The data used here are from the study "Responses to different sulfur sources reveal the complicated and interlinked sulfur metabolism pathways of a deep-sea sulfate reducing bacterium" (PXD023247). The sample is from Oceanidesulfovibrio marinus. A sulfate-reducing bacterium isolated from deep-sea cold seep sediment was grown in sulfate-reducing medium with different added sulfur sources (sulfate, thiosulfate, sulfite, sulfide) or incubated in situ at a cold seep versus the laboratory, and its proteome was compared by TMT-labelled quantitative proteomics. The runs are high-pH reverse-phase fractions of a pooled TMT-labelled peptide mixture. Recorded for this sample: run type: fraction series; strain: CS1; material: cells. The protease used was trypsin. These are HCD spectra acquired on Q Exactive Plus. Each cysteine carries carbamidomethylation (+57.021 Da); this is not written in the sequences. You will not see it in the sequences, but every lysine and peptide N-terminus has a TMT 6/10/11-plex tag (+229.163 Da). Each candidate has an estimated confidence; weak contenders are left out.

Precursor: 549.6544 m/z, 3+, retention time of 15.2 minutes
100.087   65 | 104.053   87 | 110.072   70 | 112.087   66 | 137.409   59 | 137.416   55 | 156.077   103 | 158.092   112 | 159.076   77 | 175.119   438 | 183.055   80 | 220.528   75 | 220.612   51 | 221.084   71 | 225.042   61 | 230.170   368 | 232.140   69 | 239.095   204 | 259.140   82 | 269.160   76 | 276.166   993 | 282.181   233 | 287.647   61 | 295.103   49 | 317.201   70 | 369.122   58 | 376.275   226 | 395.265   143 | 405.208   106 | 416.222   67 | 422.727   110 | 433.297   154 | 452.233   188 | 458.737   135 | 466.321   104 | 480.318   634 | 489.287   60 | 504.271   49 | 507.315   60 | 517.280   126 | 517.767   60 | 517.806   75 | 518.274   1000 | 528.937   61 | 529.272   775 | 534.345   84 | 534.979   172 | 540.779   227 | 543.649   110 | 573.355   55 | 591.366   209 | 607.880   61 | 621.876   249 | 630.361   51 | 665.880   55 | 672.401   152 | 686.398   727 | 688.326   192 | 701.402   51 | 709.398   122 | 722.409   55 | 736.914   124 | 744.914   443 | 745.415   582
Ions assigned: {"175.119": "y1", "276.166": "y2", "405.208": "y3", "688.326": "y6", "630.361": "y9^2+", "665.880": "y10^2+", "317.201": "b1", "489.287": "b3", "480.318": "b5^2+", "621.876": "b8^2+", "686.398": "b9^2+", "736.914": "b10^2+", "158.092": "y1-17", "259.140": "y2-17", "543.649": "parent-18^3+", "112.087": "immonium R-17", "230.170": "cleaved tag"}
Leading candidate: SATIKPGEETR, 99%
Modified residues: only the fixed ones; Formula: C65[13C]8H125N17[15N]2O23; Monoisotopic mass: 1645.9405 Da; Error: +0.5 ppm; Intensity explained: 38%; Backbone bonds with an ion: 7 of 10; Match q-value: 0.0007; Observed mass: 1645.941 Da; Peptide ends: one end was not made by the enzyme